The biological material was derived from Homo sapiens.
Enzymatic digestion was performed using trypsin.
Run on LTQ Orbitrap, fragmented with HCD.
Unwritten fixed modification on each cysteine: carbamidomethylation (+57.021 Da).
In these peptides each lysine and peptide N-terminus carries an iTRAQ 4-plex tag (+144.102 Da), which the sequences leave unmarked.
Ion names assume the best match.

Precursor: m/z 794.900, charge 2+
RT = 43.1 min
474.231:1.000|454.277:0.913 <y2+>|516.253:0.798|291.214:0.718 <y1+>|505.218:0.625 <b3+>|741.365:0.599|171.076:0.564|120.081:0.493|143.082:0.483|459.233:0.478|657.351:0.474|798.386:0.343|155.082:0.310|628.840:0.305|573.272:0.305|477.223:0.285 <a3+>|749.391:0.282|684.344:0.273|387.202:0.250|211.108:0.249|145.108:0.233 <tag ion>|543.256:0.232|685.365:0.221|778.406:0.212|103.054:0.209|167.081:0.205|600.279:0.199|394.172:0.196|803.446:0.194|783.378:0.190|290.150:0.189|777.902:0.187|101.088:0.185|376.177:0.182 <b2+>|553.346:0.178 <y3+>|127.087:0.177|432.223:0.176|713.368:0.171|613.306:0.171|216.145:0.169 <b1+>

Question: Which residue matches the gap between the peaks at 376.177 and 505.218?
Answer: The spacing comes out at 129.041. That corresponds to glutamate (E), residue mass 129.043.

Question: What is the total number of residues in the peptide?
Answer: Peptide length = 11 residues.

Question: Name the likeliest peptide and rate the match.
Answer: ACEPGVDYVYK [99%]

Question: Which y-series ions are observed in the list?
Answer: y1, y2 and y3.

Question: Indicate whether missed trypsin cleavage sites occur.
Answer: Count: 0.

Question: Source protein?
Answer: Complement C3 (C3, P01024), residues 1536 to 1546 (shared; other genes: 1).

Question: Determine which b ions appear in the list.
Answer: b1, b2 and b3.